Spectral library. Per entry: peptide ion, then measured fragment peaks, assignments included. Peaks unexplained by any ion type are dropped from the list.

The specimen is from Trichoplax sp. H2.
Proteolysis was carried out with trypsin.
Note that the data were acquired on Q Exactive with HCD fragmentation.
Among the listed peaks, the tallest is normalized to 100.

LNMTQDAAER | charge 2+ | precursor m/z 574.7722
84.045 : 23 imm(E-H2O),
86.097 : 100 imm(L/I),
88.040 : 3 imm(D),
101.071 : 14 imm(Q),
102.055 : 12 imm(E),
104.053 : 13 imm(M),
158.092 : 4 y1-NH3+,
159.076 : 4 internal DA-CO,
175.119 : 33 y1+,
187.072 : 5 internal DA,
200.141 : 5 a2+,
211.108 : 25 b2-NH3+,
228.134 : 66 b2+,
304.161 : 4 y2+,
342.148 : 5 b3-NH3+,
375.194 : 4 y3+,
446.238 : 20 y4+,
561.262 : 14 y5+,
689.320 : 29 y6+,
790.361 : 31 y7+,
921.404 : 18 y8+
Estimated confidence: almost certain, 99%

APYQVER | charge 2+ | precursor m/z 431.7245
70.066 : 100 imm(P),
72.081 : 16 imm(V),
84.045 : 2 imm(E-H2O),
101.071 : 3 imm(Q),
102.055 : 1 imm(E),
136.076 : 36 imm(Y),
141.102 : 43 a2+,
169.097 : 19 b2+,
175.119 : 23 y1+,
201.123 : 5 internal VE-CO,
229.118 : 2 internal VE,
233.128 : 22 internal PY-CO,
261.123 : 8 internal PY,
292.130 : 2 internal YQ,
304.161 : 5 y2+,
332.162 : 2 b3+,
387.690 : 2 y6-NH3++,
389.181 : 3 internal PYQ,
396.205 : 59 y6++,
403.230 : 21 y3+,
513.280 : 2 y4-H2O+,
514.265 : 3 y4-NH3+,
531.289 : 27 y4+,
694.346 : 16 y5+
Estimated confidence: almost certain, 99%

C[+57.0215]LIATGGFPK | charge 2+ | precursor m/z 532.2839
74.061 : 10 imm(T),
84.081 : 16 imm(K-NH3),
86.097 : 100 imm(L/I),
120.081 : 26 imm(F),
129.102 : 26 y1-H2O+,
130.086 : 25 y1-NH3+,
131.081 : 5 internal TG-CO,
133.043 : 14 a1+,
147.113 : 19 y1+,
159.076 : 4 internal TG,
226.154 : 11 y2-H2O+,
244.165 : 39 y2+,
246.126 : 93 a2+,
274.122 : 42 b2+,
387.206 : 9 b3+,
505.270 : 3 y5+,
606.322 : 12 y6+,
677.363 : 22 y7+,
790.441 : 28 y8+
Estimated confidence: almost certain, 99%

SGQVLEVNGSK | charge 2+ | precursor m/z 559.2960
84.045 : 40 imm(E-H2O),
84.081 : 22 imm(K-NH3),
86.097 : 38 imm(L/I),
87.056 : 3 imm(N),
101.071 : 100 imm(Q),
102.055 : 4 imm(E),
117.066 : 13 a2+,
129.102 : 33 y1-H2O+,
130.086 : 13 y1-NH3+,
145.061 : 34 b2+,
147.113 : 22 y1+,
216.136 : 3 y2-H2O+,
234.144 : 5 y2+,
245.125 : 6 a3+,
273.119 : 65 b3+,
291.166 : 6 y3+,
344.193 : 4 a4+,
372.187 : 15 b4+,
405.210 : 23 y4+,
478.266 : 9 y9-H2O++,
504.277 : 24 y5+,
615.304 : 4 y6-H2O+,
633.320 : 46 y6+,
746.403 : 62 y7+,
845.467 : 27 y8+
Estimated confidence: almost certain, 99%